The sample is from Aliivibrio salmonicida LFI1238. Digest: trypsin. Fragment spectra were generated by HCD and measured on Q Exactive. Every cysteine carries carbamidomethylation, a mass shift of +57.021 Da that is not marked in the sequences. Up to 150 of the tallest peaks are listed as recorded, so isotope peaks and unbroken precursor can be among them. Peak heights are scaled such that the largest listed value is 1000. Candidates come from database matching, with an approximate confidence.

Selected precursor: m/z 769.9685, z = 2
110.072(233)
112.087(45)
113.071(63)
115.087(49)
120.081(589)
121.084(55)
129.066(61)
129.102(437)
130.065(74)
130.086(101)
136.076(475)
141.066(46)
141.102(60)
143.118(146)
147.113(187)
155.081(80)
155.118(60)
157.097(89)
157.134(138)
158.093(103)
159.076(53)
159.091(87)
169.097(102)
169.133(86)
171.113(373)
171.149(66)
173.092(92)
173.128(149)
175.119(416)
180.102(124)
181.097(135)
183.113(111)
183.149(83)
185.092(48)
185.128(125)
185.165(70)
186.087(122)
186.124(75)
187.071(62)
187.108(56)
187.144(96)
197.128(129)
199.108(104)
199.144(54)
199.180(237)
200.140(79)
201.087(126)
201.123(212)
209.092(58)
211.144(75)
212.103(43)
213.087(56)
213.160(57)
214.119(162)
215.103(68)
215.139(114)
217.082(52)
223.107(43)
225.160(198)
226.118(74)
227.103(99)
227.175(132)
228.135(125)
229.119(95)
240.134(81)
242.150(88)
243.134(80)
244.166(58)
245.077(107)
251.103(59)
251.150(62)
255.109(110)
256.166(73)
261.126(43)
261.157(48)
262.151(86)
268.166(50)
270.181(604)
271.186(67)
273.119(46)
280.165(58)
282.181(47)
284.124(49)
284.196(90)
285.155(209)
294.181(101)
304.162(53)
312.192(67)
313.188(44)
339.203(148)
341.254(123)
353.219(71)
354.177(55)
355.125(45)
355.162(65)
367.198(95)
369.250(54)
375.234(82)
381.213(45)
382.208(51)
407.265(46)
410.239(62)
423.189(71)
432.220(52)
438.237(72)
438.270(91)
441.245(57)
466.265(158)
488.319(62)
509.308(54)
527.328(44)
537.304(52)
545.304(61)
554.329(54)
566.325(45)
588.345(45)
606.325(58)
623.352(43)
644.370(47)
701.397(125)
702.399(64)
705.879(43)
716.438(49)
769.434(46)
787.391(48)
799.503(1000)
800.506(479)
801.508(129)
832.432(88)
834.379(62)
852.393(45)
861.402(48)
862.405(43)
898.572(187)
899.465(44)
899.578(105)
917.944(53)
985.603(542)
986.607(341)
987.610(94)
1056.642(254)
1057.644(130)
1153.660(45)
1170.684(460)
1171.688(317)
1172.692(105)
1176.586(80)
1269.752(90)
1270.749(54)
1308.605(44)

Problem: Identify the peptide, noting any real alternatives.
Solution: LGVVNASVPLTILSR
Probability correct: 99%

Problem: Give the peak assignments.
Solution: 112.087 [immonium R-17]; 143.118 [a(2)]; 158.093 [y(1)-17]; 171.113 [b(2)]; 175.119 [y(1)]; 255.109 [NAS-18 internal]; 256.166 [GVV internal]; 262.151 [y(2)]; 270.181 [b(3)]; 271.186 [b(3) iso1]; 273.119 [NAS internal]; 285.155 [VNA internal]; 294.181 [PLT-18 internal]; 312.192 [PLT internal]; 313.188 [VVN internal]; 341.254 [a(4)]; 369.250 [b(4)]; 375.234 [y(3)]; 466.265 [b(5)-17]; 488.319 [y(4)]; 537.304 [b(6)-17]; 554.329 [b(6)]; 623.352 [b(7)-18]; 799.503 [y(7)]; 800.506 [y(7) iso1]; 801.508 [y(7) iso2]; 898.572 [y(8)]; 899.578 [y(8) iso1]; 985.603 [y(9)]; 986.607 [y(9) iso1]; 987.610 [y(9) iso2]; 1056.642 [y(10)]; 1057.644 [y(10) iso1]; 1153.660 [y(11)-17]; 1170.684 [y(11)]; 1171.688 [y(11) iso1]; 1172.692 [y(11) iso2]; 1269.752 [y(12)]; 1270.749 [y(12) iso1]

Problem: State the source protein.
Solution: enoyl-CoA hydratase (fadJ, B6EJ25), residues 196 to 210.

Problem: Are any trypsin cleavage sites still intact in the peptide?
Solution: No missed sites.

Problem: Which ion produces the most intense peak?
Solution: The peak at m/z 799.503 belongs to y(7), i.e. the last 7 residues (PLTILSR), charge 1+.